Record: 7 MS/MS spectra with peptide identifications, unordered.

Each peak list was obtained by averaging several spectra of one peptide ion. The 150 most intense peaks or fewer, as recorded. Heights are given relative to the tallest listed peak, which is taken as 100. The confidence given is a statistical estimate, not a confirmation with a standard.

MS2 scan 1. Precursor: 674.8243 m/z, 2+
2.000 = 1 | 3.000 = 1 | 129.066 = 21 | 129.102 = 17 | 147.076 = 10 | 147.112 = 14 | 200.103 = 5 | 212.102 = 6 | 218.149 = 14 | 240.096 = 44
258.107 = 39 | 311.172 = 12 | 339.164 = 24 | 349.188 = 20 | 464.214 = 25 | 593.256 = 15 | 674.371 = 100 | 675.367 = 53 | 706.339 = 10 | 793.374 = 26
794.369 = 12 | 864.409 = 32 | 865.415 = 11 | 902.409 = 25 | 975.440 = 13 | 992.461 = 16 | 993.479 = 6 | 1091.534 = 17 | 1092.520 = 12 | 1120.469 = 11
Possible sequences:
- EQVQASLEN(+0.98)MAK [0.99]
Modifications: deamidation on N9; Monoisotopic mass: 1347.6340 Da; Organism: Escherichia coli
Fragment annotation: 147.11 y1; 218.15 y2; 349.19 y3; 464.21 y4; 593.26 y5; 706.34 y6; 793.37 y7; 864.41 y8; 992.46 y9; 1091.53 y10; 258.11 b2; 129.10 y1-H2O; 975.44 y9-NH3; 240.10 b2-H2O; 339.16 b3-H2O; 200.10 internal-QA; 794.37 y7 13C; 865.42 y8 13C; 993.48 y9 13C; 1092.52 y10 13C

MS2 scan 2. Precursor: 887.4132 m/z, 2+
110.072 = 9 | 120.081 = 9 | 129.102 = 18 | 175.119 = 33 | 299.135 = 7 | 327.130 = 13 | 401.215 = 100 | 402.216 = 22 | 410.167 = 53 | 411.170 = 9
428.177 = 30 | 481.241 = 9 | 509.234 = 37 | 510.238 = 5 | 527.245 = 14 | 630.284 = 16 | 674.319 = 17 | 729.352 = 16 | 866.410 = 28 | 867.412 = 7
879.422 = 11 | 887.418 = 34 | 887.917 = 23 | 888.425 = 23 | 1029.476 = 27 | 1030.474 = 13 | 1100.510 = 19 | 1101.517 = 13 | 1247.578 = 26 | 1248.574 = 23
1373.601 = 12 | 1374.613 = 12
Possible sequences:
- E(-18.01)SGATVFAYHVNDPER [0.99]
Modifications: cyclisation to pyroglutamate on E1; Monoisotopic mass: 1772.8118 Da; Organism: Escherichia coli
Fragment annotation: 175.12 y1; 401.22 y3; 630.28 y5; 729.35 y6; 866.41 y7; 1029.48 y8; 1100.51 y9; 1247.58 y10; 327.13 b4; 428.18 b5; 527.25 b6; 674.32 b7; 1373.60 b13; 410.17 b5-H2O; 509.23 b6-H2O; 299.14 a4; 887.42 p 2+; 481.24 internal-VFAY; 110.07 imm. H; 120.08 imm. F; 402.22 y3 13C; 411.17 b5-H2O 13C; 510.24 b6-H2O 13C; 867.41 y7 13C; 887.92 p 2+ 13C; 888.43 p 2+ 13C2; 1030.47 y8 13C; 1101.52 y9 13C; 1248.57 y10 13C; 1374.61 b13 13C

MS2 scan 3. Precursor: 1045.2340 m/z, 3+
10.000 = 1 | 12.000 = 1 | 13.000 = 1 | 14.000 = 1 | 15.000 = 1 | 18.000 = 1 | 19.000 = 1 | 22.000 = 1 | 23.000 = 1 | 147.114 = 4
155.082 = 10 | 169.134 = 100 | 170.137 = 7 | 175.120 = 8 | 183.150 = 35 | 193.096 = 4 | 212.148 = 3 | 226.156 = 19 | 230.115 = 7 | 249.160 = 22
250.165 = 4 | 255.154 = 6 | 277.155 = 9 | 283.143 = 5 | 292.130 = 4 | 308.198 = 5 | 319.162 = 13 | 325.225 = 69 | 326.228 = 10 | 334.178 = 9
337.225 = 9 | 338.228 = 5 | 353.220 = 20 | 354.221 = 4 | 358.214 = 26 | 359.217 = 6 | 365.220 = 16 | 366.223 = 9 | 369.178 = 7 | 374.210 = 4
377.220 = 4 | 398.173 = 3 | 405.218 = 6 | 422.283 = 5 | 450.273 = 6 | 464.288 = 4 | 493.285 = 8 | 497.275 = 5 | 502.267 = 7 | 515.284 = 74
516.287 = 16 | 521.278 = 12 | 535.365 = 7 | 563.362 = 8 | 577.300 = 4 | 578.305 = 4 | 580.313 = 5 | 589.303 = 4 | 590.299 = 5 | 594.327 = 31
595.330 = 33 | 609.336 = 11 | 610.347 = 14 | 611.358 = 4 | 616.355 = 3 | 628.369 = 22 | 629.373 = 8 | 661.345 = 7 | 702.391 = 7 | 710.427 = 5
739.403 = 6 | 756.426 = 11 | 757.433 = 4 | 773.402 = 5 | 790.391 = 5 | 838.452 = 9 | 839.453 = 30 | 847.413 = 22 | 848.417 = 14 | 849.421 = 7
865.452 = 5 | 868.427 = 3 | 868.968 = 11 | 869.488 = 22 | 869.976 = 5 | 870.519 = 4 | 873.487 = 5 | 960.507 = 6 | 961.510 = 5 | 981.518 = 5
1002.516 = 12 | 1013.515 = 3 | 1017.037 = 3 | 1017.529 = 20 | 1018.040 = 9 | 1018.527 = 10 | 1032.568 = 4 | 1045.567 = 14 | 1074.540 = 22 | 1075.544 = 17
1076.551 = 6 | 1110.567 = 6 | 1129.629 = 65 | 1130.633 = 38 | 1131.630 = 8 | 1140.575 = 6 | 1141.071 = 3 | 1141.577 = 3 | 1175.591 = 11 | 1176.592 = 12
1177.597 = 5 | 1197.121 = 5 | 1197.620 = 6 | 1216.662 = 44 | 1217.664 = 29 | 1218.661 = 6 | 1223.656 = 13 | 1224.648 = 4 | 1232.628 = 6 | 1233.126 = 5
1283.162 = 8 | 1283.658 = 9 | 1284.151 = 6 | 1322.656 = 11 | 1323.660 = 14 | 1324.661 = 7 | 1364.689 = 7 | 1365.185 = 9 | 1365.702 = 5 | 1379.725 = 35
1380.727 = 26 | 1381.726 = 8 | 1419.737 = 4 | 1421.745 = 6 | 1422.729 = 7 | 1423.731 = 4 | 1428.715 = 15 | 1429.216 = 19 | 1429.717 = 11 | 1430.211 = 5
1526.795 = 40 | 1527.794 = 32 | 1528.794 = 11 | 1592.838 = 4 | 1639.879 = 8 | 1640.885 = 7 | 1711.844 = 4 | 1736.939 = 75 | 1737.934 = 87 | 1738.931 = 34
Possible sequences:
- EIWNARFKVGPVPIFYSPYLQLPVGDK [0.99]
Modifications: none; Monoisotopic mass: 3132.6801 Da; Organism: Escherichia coli
Fragment annotation: 147.11 y1; 319.16 y3; 515.28 y5; 628.37 y6; 756.43 y7; 1032.57 y9; 1129.63 y10; 1216.66 y11; 1379.73 y12; 1526.80 y13; 1639.88 y14; 1736.94 y15; 868.97 y15 2+; 497.28 y5-H2O; 739.40 y7-NH3; 353.22 internal-VGPV; 358.21 internal-PIF; 369.18 internal-PVGD; 374.21 internal-PYL; 398.17 internal-FYS; 405.22 internal-YLQ; 502.27 internal-PYLQ; 521.28 internal-PIFY; 354.22 internal-VGPV 13C; 359.22 internal-PIF 13C; 516.29 y5 13C; 629.37 y6 13C; 757.43 y7 13C; 1130.63 y10 13C; 1131.63 y10 13C2; 1217.66 y11 13C; 1218.66 y11 13C2; 1380.73 y12 13C; 1381.73 y12 13C2; 1527.79 y13 13C; 1528.79 y13 13C2; 1640.89 y14 13C; 1737.93 y15 13C; 1738.93 y15 13C2

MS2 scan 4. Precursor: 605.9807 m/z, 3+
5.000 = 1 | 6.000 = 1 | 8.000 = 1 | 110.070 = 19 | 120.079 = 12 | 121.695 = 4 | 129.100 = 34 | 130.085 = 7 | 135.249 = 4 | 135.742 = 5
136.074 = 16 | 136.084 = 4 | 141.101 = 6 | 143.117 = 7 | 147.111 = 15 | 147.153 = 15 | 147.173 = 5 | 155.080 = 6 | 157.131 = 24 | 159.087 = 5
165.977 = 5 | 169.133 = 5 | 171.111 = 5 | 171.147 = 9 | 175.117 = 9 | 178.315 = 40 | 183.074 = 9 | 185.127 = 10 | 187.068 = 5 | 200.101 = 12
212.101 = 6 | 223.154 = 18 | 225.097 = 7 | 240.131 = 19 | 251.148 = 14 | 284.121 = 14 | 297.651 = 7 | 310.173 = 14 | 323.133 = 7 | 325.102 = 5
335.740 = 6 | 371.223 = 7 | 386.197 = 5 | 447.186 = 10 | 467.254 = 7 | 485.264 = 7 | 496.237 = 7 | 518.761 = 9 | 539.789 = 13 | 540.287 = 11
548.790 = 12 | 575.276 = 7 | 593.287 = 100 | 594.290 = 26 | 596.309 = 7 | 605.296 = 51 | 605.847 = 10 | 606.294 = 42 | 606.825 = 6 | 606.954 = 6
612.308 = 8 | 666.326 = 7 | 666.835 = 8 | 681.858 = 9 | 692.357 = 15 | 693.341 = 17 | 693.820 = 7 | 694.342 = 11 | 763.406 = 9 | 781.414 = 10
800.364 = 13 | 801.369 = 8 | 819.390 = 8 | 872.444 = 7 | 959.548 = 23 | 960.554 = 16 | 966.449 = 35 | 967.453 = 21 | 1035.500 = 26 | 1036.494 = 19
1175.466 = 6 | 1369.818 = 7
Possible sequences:
- E(-18.01)KINPAGAPTYVPGEYK [0.99]
Modifications: cyclisation to pyroglutamate on E1; Monoisotopic mass: 1814.9203 Da; Organism: Escherichia coli
Fragment annotation: 147.11 y1; 310.17 y2; 496.24 y4; 593.29 y5; 240.13 b2; 467.25 b4; 692.36 b7; 763.41 b8; 612.31 b12 2+; 129.10 y1-H2O; 130.09 y1-NH3; 575.28 y5-H2O; 1035.50 y9-H2O; 518.76 y9-NH3 2+; 666.33 y13-H2O 2+; 666.84 y13-NH3 2+; 200.10 internal-AGA; 284.12 internal-PGE; 447.19 internal-PGEY; 136.07 imm. Y; 594.29 y5 13C; 1036.49 y9-H2O 13C

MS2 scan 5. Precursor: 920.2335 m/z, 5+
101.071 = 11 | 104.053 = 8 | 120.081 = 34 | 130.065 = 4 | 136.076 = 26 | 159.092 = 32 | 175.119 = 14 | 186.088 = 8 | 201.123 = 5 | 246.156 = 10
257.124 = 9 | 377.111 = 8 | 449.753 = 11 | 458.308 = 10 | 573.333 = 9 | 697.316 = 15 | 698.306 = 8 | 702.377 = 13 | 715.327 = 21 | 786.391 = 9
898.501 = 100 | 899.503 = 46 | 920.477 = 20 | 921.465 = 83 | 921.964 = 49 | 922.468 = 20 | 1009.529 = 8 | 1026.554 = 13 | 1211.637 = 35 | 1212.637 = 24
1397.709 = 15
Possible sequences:
- EETQQVYQQMLEC(+57.02)TDIAFLTLDDEDALWGQQPVEDVIAR [0.90]
Modifications: carbamidomethylation on C13; Monoisotopic mass: 4596.1312 Da; Organism: Escherichia coli
Fragment annotation: 175.12 y1; 246.16 y2; 458.31 y4; 573.33 y5; 702.38 y6; 898.50 y8; 449.75 y8 2+; 1026.55 y9; 1211.64 y11; 1397.71 y12; 715.33 b6; 1009.53 y9-NH3; 697.32 b6-H2O; 698.31 b6-NH3; 186.09 internal-GQ; 257.12 internal-QQ; 377.11 internal-C(+57.02)TD; 101.07 imm. Q; 104.05 imm. M; 120.08 imm. F; 136.08 imm. Y; 159.09 imm. W; 899.50 y8 13C; 1212.64 y11 13C

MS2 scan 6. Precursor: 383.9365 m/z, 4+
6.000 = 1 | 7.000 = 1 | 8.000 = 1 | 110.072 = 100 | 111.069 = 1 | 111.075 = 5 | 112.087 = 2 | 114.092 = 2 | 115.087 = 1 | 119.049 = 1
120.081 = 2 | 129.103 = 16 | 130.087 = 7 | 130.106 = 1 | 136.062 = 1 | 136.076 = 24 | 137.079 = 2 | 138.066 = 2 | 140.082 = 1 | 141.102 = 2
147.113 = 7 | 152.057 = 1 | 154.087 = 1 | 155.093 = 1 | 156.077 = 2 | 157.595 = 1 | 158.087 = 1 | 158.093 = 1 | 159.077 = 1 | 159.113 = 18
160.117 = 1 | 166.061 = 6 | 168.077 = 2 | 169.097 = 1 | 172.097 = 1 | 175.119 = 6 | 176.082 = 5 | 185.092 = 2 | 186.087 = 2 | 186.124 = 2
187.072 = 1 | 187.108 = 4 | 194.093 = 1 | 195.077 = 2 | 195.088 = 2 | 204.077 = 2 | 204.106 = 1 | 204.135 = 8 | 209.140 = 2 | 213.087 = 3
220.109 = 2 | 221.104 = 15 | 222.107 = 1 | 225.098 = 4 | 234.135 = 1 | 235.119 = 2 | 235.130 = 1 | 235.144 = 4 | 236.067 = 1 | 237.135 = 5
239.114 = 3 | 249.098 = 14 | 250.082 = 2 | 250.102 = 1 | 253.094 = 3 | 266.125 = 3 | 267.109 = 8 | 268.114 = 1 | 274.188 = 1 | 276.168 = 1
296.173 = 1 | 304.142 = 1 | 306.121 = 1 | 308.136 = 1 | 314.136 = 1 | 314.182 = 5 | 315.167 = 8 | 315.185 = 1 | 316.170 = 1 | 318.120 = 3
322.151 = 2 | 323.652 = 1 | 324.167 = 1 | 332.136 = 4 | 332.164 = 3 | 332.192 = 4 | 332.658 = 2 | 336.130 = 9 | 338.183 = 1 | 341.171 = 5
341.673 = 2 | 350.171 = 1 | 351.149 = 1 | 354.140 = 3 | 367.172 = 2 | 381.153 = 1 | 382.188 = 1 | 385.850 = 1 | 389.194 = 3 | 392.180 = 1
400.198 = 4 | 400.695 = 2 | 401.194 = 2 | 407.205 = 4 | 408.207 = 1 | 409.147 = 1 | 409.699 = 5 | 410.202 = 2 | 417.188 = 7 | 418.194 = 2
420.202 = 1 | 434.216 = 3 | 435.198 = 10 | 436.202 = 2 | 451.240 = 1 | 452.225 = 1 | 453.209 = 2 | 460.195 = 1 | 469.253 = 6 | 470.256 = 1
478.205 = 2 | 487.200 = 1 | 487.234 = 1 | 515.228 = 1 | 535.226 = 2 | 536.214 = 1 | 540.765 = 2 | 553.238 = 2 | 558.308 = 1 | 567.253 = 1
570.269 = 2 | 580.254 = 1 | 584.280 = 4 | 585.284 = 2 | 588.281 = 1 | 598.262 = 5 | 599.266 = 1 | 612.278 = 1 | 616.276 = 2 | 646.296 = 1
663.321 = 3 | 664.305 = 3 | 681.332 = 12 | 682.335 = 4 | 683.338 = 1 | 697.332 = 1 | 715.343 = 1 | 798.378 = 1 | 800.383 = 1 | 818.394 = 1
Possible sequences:
- EHSVYVHPDHQGK [0.99]
Modifications: none; Monoisotopic mass: 1531.7168 Da; Organism: Escherichia coli
Fragment annotation: 147.11 y1; 204.14 y2; 332.19 y3; 469.25 y4; 235.13 y4 2+; 584.28 y5; 681.33 y6; 341.17 y6 2+; 818.39 y7; 409.70 y7 2+; 540.77 y9 2+; 267.11 b2; 354.14 b3; 453.21 b4; 616.28 b5; 715.34 b6; 129.10 y1-H2O; 130.09 y1-NH3; 186.12 y2-H2O; 187.11 y2-NH3; 314.18 y3-H2O; 315.17 y3-NH3; 158.09 y3-NH3 2+; 451.24 y4-H2O; 452.23 y4-NH3; 567.25 y5-NH3; 663.32 y6-H2O; 664.31 y6-NH3; 332.16 y6-H2O 2+; 332.66 y6-NH3 2+; 800.38 y7-H2O; 400.70 y7-H2O 2+; 249.10 b2-H2O; 336.13 b3-H2O; 435.20 b4-H2O; 598.26 b5-H2O; 697.33 b6-H2O; 239.11 a2; 588.28 a5; 158.09 internal-QG-CO; 185.09 internal-PD-CO; 186.09 internal-QG; 209.14 internal-VH-CO; 213.09 internal-PD; 225.10 internal-HS; 235.12 internal-HP; 237.14 internal-VH; 253.09 internal-DH; 266.13 internal-HQ; 324.17 internal-HSV; 350.17 internal-SVY; 381.15 internal-DHQ; 400.20 internal-YVH; 478.21 internal-PDHQ; 487.20 internal-HPDH; 487.23 internal-HSVY; 535.23 internal-PDHQG; 110.07 imm. H; 136.08 imm. Y; 111.08 imm. H 13C; 130.11 y1-H2O 13C; 137.08 imm. Y 13C; 250.10 b2-H2O 13C; 268.11 b2 13C; 315.19 y3-H2O 13C; 316.17 y3-NH3 13C; 341.67 y6 2+ 13C; 401.19 y7-H2O 2+ 13C; 410.20 y7 2+ 13C; 436.20 b4-H2O 13C; 470.26 y4 13C; 585.28 y5 13C; 599.27 b5-H2O 13C; 682.34 y6 13C; 683.34 y6 13C2

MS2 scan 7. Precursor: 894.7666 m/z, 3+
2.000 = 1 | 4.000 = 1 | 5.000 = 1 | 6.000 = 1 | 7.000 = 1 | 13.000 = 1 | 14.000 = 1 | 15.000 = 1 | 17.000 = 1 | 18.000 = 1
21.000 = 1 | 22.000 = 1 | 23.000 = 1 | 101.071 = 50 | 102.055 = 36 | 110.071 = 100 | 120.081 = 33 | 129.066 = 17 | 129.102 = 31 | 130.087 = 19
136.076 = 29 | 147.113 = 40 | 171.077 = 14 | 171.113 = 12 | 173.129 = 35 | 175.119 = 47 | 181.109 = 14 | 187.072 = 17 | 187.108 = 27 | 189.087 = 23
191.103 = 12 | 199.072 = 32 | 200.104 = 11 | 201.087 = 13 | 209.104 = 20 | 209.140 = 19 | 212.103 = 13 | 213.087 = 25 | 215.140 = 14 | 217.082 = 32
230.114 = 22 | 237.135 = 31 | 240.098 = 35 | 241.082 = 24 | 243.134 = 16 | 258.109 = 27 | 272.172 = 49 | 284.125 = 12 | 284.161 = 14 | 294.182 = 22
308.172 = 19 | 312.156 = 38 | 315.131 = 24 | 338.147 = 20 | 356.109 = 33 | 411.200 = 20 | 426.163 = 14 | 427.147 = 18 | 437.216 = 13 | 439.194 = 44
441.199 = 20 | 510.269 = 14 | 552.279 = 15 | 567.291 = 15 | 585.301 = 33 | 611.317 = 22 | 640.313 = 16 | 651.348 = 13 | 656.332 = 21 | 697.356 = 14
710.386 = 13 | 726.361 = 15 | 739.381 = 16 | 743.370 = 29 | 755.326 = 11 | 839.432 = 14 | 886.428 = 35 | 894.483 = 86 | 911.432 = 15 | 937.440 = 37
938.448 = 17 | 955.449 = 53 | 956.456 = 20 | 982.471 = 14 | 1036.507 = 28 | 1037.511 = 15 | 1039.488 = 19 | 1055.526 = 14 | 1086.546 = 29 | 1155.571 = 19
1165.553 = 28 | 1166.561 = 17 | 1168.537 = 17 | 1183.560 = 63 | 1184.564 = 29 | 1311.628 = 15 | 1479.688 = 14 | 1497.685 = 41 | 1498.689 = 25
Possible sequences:
- ESLEQRPDVEQADVSITEAHVTGTA [0.90]
Modifications: none; Monoisotopic mass: 2681.2780 Da; Organism: Escherichia coli
Fragment annotation: 191.10 y2; 585.30 y6; 656.33 y7; 886.43 y9; 1086.55 y11; 217.08 b2; 743.37 b6; 955.45 b8; 1183.56 b10; 1311.63 b11; 1497.69 b13; 230.11 y3-H2O; 567.29 y6-H2O; 199.07 b2-H2O; 312.16 b3-H2O; 441.20 b4-H2O; 937.44 b8-H2O; 1036.51 b9-H2O; 1165.55 b10-H2O; 102.06 a1; 189.09 a2; 1155.57 a10; 181.11 internal-AH-CO; 187.07 internal-AD; 187.11 internal-VS; 200.10 internal-QA; 201.09 internal-EA; 209.10 internal-AH; 209.14 internal-HV-CO; 213.09 internal-PD; 215.14 internal-IT; 237.14 internal-HV; 240.10 internal-EQ-H2O; 243.13 internal-LE; 258.11 internal-EQ; 308.17 internal-AHV; 315.13 internal-QAD; 338.15 internal-EAH; 437.22 internal-EAHV; 439.19 internal-TEAH; 101.07 imm. Q; 110.07 imm. H; 938.45 b8-H2O 13C; 956.46 b8 13C; 1037.51 b9-H2O 13C; 1166.56 b10-H2O 13C; 1184.56 b10 13C; 1498.69 b13 13C

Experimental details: The sample was sourced from Escherichia coli. Note that fragmentation was by HCD.